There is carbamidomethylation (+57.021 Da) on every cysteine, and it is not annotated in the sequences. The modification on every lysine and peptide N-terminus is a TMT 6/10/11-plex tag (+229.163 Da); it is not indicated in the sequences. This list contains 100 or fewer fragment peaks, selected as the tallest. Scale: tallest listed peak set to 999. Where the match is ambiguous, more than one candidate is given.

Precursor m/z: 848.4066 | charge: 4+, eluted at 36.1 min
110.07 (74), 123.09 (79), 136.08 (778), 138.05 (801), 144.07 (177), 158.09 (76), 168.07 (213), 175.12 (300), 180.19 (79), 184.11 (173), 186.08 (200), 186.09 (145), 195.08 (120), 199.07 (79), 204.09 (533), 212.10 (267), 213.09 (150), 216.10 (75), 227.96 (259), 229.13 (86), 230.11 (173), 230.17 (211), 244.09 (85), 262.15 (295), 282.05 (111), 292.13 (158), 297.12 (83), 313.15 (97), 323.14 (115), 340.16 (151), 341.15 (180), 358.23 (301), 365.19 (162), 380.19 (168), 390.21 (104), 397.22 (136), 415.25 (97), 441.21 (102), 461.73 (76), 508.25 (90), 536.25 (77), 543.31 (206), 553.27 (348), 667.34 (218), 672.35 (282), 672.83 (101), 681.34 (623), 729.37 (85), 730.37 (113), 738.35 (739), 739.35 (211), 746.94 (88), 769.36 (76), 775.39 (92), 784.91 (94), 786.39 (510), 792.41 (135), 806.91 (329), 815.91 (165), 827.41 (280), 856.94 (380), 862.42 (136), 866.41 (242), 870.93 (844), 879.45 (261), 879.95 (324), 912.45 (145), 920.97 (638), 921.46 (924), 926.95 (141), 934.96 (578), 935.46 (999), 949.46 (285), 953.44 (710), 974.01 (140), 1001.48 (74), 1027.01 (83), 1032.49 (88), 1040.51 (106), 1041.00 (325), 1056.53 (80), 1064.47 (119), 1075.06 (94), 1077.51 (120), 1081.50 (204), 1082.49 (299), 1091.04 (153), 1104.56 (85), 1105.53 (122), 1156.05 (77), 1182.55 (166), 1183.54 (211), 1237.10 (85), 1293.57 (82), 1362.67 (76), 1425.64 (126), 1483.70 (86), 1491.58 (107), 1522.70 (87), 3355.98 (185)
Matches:
* QGQEGGYQQRPPGQQPN[+0.9840]QTQSQGQYQSR, probability 0.60
* QGQEGGYQQRPPGQQPNQ[+0.9840]TQSQGQYQSR, probability 0.25
* QGQEGGYQQRPPGQQPNQTQ[+0.9840]SQGQYQSR, probability 0.15
Species: Drosophila melanogaster
What each peak is, assuming the first:
175.12  y1
262.15  y2
390.21  y3
553.27  y4
738.35  y6
866.41  y7
953.44  y8
1081.50  y9
1182.55  y10
1425.64  y12
1522.70  y13
358.23  b1
415.25  b2
543.31  b3
672.35  b4
729.37  b5
786.39  b6
949.46  b7
1077.51  b8
806.91  b13++
870.93  b14++
934.96  b15++
1041.00  b17++
158.09  y1-NH3
536.25  y4-NH3
1064.47  y9-NH3
1293.57  y11-NH3
769.36  b6-NH3
672.83  b10-NH3++
862.42  b14-NH3++
1032.49  b17-NH3++
921.46  a7
186.09  GQ internal
212.10  QT-H2O internal
213.09  PN[+0.9840] internal
216.10  QS internal
230.11  QT internal
244.09  N[+0.9840]Q internal
292.13  YQ internal
341.15  QPN[+0.9840] internal
380.19  PPGQ internal
508.25  PPGQQ internal
136.08  imm. Y
230.17  tag ion
935.46  b15++ 13C

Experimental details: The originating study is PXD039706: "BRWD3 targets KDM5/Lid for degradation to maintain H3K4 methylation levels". organism=Drosophila melanogaster. The sample: material: embryos; time: 18-24 h after egg laying; extract: anti-HA immunoprecipitation; mixed conditions: BRWD3-HA IP and Oregon-R control IP, 3 replicates each. Protease used: trypsin. These are HCD spectra acquired on Orbitrap Fusion.